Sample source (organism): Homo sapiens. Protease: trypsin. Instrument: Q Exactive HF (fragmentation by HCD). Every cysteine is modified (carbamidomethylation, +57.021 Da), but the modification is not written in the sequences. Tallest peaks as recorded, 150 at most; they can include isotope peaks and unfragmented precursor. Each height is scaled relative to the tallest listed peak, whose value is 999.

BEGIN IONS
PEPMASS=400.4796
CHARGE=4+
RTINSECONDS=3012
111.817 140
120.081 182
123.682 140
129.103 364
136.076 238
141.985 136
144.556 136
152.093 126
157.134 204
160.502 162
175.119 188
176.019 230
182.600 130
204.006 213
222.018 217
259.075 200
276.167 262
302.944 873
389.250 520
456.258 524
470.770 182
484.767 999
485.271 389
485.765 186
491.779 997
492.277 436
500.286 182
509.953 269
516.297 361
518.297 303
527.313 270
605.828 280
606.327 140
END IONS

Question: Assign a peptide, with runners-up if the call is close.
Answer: ANRVERLELELTR
Confidence: near certain

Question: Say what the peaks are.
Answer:
- y1, 175.119
- y2, 276.167
- y3, 389.250
- y4, 518.297
- y12 3+, 509.953
- b8 2+, 484.767
- b10 2+, 605.828
- y4-H2O, 500.286
- b8 2+ isotope, 485.271
- b10 2+ isotope, 606.327

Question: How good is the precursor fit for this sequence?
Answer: Computed m/z 400.4798, giving -0.4 ppm error.

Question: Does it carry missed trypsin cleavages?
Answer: Yes; the enzyme missed 2, after R3 and R6.

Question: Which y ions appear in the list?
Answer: y1, y2, y3, y4 and y12.

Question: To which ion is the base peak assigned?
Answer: That peak, m/z 484.767, is b8 2+: the first 8 residues (ANRVERLE), charge 2+.